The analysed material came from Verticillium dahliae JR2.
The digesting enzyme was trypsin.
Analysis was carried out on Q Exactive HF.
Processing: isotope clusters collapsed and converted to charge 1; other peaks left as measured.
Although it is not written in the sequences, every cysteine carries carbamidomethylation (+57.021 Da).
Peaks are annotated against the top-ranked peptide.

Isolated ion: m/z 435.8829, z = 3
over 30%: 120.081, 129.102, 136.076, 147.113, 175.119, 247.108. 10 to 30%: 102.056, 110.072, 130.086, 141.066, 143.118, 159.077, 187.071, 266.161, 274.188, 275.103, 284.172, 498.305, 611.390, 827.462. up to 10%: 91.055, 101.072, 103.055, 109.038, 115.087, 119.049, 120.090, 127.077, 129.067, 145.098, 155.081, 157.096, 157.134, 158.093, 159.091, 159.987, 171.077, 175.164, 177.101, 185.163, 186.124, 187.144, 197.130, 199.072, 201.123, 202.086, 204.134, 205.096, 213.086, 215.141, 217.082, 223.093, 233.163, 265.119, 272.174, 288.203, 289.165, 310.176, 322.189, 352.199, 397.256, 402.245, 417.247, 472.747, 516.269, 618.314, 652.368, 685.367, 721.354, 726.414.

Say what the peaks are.
147.113: y1
284.172: y2
397.256: y3
498.305: y4
611.390: y5
726.414: y6
827.462: y7
129.102: y1-H2O
130.086: y1-NH3
266.161: y2-H2O
275.103: b2-H2O
102.056: a1
265.119: a2
352.199: internal TIH
110.072: Imm-H
136.076: Imm-Y

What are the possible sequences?
EYGETDLTIHK, probability 0.99

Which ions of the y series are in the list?
y1, y2, y3, y4, y5, y6 and y7.

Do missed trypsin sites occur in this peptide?
No, none.